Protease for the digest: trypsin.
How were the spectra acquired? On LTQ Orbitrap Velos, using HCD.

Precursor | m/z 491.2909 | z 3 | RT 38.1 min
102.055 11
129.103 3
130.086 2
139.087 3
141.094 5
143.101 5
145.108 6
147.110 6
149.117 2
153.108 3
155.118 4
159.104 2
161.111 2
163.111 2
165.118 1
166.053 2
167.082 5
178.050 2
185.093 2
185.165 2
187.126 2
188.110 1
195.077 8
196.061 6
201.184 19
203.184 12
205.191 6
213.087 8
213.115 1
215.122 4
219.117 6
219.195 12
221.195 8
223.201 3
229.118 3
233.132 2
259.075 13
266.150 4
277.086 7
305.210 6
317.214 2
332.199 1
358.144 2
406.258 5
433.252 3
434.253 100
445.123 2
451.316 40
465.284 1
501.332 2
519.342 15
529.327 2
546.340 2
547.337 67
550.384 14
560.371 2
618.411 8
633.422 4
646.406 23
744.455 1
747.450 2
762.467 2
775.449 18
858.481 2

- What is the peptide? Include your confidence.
  (itraq8)-ELVEM(ox)VK(itraq8) - secure

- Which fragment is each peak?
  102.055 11 imm E
129.103 3 ?
130.086 2 ?
139.087 3 ?
141.094 5 ?
143.101 5 ?
145.108 6 ?
147.110 6 ?
149.117 2 ?
153.108 3 ?
155.118 4 ?
159.104 2 ?
161.111 2 ?
163.111 2 ?
165.118 1 ?
166.053 2 ?
167.082 5 ?
178.050 2 ?
185.093 2 ?
185.165 2 ?
187.126 2 ?
188.110 1 ?
195.077 8 ?
196.061 6 ?
201.184 19 ?
203.184 12 ?
205.191 6 ?
213.087 8 ?
213.115 1 ?
215.122 4 ?
219.117 6 ?
219.195 12 ?
221.195 8 ?
223.201 3 ?
229.118 3 VE internal
233.132 2 ?
259.075 13 EM(ox)-H2O internal
266.150 4 ?
277.086 7 EM(ox) internal
305.210 6 cleaved tag
317.214 2 ?
332.199 1 ?
358.144 2 ?
406.258 5 a1
433.252 3 ?
434.253 100 b1
445.123 2 ?
451.316 40 y1
465.284 1 ?
501.332 2 ?
519.342 15 a2
529.327 2 b2-H2O
546.340 2 ?
547.337 67 b2
550.384 14 y2
560.371 2 ?
618.411 8 a3
633.422 4 y3-CH4SO
646.406 23 b3
744.455 1 ?
747.450 2 a4
762.467 2 y4-CH4SO
775.449 18 b4
858.481 2 b5-CH4SO

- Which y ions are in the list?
  y1 and y2.

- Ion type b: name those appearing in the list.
  b1, b2, b3 and b4.

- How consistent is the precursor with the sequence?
  From the calculated m/z, 491.2932, an error of -4.7 ppm follows.

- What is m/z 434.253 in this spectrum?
  Peak at m/z 434.253, assigned b1: the first residue (E), charge 1+.